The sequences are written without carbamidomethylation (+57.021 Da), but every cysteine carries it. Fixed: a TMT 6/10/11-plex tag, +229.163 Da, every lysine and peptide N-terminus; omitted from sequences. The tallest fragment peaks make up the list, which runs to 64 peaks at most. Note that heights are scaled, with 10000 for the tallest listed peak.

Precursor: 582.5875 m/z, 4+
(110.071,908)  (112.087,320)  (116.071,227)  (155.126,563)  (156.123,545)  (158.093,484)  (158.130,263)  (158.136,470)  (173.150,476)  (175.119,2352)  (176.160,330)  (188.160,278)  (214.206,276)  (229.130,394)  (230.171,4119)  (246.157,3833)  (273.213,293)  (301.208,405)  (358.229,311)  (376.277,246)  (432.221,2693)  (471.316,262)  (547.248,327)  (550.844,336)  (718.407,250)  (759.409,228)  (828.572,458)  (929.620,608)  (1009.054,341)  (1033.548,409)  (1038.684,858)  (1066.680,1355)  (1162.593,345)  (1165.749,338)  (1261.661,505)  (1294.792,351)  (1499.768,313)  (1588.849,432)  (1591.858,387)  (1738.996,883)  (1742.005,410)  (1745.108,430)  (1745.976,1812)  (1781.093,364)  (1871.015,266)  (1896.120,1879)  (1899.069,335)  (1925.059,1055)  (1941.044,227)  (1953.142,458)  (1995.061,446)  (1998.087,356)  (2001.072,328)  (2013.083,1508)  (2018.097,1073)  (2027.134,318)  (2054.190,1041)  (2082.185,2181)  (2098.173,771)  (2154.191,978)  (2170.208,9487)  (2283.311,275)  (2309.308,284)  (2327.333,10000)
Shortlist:
- AGIKTHVEKEDGEAR	0.99
Modified residues: only the fixed ones; Calculated monoisotopic mass: 2326.3213 Da; Explained intensity: 60%; Bond coverage: 13 of 14; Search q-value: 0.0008; Taxon: Homo sapiens; Observed mass: 2326.321 Da; Residues the ladder does not order: K9-E10
Assignments:
175.119 y1
246.157 y2
432.221 y4
547.248 y5
1033.548 y7
1162.593 y8
1261.661 y9
1499.768 y11
2027.134 y14
301.208 b1
358.229 b2
471.316 b3
828.572 b4
929.620 b5
1066.680 b6
1165.749 b7
1294.792 b8
1781.093 b10
1896.120 b11
1953.142 b12
2082.185 b13
718.407 b14^3+
158.093 y1-17
229.130 y2-17
273.213 a1
1038.684 a6
2054.190 a13
2327.333 p
110.071 H immonium
112.087 R-17 immonium
230.171 cleaved tag

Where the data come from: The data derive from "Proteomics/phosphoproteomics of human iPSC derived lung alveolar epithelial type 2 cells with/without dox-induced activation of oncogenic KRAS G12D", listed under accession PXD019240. The sample comes from Homo sapiens. Sample conditions: strain: iPSC line with NKX2-1 GFP and SFTPC tdTomato reporters; material: iPSC-derived alveolar epithelial type 2 cells; genotype: doxycycline-inducible KRAS G12D in AAVS1; extract: whole proteome; tmt mix: doxycycline vs vehicle. Cleavage enzyme: trypsin. Instrument for these spectra: Q Exactive HF-X. Processing: isotope clusters collapsed and converted to charge 1; other peaks left as measured.